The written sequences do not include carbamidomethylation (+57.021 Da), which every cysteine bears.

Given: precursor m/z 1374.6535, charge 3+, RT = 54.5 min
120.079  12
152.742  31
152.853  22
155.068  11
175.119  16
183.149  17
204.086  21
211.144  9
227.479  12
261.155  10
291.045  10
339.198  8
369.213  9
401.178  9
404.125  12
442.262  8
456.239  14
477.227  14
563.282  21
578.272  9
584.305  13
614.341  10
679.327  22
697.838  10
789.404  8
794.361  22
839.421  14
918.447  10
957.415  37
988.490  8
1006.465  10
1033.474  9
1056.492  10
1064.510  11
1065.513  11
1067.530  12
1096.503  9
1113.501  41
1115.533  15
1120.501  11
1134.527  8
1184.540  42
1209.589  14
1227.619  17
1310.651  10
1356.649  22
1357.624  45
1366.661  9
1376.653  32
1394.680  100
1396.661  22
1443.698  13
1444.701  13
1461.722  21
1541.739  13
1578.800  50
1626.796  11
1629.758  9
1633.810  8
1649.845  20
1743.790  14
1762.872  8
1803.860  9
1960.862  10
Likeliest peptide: SPLASPASQSTSLFSPSFSLGLSEDSFPIAGVYDTTTDNK
Probability: 0.90
Alternative assignments: none in contention
Chemical formula: C182H277N43O66 | Monoisotopic mass: 4120.9641 Da | Matched intensity: 50% | Bond coverage: 18 of 39 | From protein: Envoplakin (EVPL, E1B9N6) | Location: 1783-1822 | Taxon: Bos taurus | Order not shown by the fragments: S1-A4, P6-Q9, S10-L13, F14-S15, P16-L20, G21-E24, D25-S26, P28-I29, T37-D38, N39-K40
Marked peaks:
ion	m/z
y2	261.16
y4	477.23
y5	578.27
y6	679.33
y7	794.36
y8	957.42
y9	1056.49
y10	1113.50
y11	1184.54
y13	1394.68
y13(2+)	697.84
y14	1541.74
y16	1743.79
y20(2+)	1065.51
b4	369.21
b5	456.24
b9	839.42
b13	1227.62
b15	1461.72
y13-H2O	1376.65
b13-H2O	1209.59
b15-H2O	1443.70
b15-NH3	1444.70
internal-PL-CO	183.15
internal-PL	211.14
Imm-F	120.08

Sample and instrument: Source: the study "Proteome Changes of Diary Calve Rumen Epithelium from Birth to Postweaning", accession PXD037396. The sample was taken from Bos taurus. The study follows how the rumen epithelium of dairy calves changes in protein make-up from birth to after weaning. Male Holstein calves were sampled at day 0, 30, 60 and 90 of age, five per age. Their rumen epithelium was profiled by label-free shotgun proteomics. Experimental condition: strain: Holstein; material: rumen epithelium. The protease used was trypsin. The fragmentation method was HCD, and the measurements were made on Q Exactive HF.